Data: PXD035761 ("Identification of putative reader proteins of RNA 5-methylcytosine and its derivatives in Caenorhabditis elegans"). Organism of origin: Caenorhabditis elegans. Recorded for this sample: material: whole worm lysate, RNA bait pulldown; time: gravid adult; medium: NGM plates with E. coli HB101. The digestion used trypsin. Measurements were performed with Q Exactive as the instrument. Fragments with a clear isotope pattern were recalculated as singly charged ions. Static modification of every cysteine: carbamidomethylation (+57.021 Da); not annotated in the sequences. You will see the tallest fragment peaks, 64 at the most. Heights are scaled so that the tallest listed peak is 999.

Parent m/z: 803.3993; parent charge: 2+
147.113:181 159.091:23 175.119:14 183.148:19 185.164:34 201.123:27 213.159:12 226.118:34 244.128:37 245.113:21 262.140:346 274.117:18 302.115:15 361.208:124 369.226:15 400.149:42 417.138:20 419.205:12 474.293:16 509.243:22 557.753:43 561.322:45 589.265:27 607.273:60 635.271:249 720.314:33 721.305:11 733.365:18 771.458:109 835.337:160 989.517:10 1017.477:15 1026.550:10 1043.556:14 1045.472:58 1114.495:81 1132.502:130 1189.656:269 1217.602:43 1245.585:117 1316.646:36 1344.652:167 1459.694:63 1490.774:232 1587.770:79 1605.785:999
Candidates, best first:
- N(+0.98)WDFRDPISLVDK, 0.99
PTMs: deamidation on N1 | Calculated monoisotopic mass: 1604.7835 Da | Error: +0.4 ppm | Intensity explained: 84% | Bonds covered: 10 of 12 | Protein match: Serine/threonine-protein phosphatase Pgam5, mitochondrial (pgam-5, Q09422) | Residues: 59-71 | Protein's organism: Caenorhabditis elegans | Measured neutral mass: 1604.784 Da | Order not fixed by the main ion series: F4-R5, P7-I8
Peaks accounted for:
147.11 → y1
159.09 → imm W
185.16 → int LV-CO
201.12 → int IS
213.16 → int LV
244.13 → y2-H2O
245.11 → y2-NH3
262.14 → y2
274.12 → a2
302.12 → b2
361.21 → y3
417.14 → b3
419.21 → int DFR
474.29 → y4
557.75 → b9-H2O²⁺
561.32 → y5
720.31 → b5
771.46 → y7
835.34 → b6
1017.48 → a8
1045.47 → b8
1114.50 → b9-H2O
1132.50 → b9
1189.66 → y10
1217.60 → a10
1245.59 → b10
1344.65 → b11
1459.69 → b12
1490.77 → y12
1605.79 → p